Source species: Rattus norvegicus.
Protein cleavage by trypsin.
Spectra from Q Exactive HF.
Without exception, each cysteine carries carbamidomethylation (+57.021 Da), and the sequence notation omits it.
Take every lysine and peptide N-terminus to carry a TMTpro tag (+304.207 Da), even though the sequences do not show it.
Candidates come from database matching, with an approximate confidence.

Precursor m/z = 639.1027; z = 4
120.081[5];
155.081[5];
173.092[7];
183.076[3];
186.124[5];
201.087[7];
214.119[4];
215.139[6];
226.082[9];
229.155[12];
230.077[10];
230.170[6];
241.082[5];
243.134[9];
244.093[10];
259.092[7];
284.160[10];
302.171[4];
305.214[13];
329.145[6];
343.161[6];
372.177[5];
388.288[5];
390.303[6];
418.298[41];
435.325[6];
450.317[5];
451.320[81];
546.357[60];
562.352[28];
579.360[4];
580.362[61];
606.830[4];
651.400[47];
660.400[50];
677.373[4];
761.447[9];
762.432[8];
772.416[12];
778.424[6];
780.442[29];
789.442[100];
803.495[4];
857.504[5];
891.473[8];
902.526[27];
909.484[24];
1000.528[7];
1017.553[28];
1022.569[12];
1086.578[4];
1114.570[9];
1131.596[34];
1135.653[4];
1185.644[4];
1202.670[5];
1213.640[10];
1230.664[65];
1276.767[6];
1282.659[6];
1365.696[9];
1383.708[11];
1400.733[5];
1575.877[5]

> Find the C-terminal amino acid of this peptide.
Lysine, K.

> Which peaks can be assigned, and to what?
451.320 y1, 580.362 y2, 651.400 y3, 780.442 y4, 909.484 y5, 1022.569 y6, 1135.653 y7, 418.298 b1, 546.357 b2, 660.400 b3, 789.442 b4, 902.526 b5, 1017.553 b6, 1131.596 b7, 1230.664 b8, 562.352 y2-H2O, 762.432 y4-H2O, 891.473 y5-H2O, 772.416 b4-NH3, 1000.528 b6-NH3, 1114.570 b7-NH3, 1213.640 b8-NH3, 1400.733 b10-H2O, 390.303 a1, 761.447 a4, 1202.670 a8, 173.092 int. EA-CO, 183.076 int. EA-H2O, 186.124 int. NV-CO, 201.087 int. EA, 214.119 int. NV, 215.139 int. TL, 226.082 int. NE-H2O, 230.077 int. DN, 241.082 int. EE-H2O, 243.134 int. EL, 244.093 int. NE, 259.092 int. EE, 284.160 int. STL-H2O, 302.171 int. STL, 329.145 int. DNV, 343.161 int. LDN, 372.177 int. LEE, 305.214 tag ion

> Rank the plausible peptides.
LQNELDNVSTLLEEAEK
Estimated probability: 99%

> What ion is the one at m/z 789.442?
m/z 789.442 = b4; the first 4 residues (LQNE), charge 1+.

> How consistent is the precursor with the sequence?
The theoretical m/z is 639.1030, which gives an error of -0.5 ppm.

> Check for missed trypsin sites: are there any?
The peptide contains none.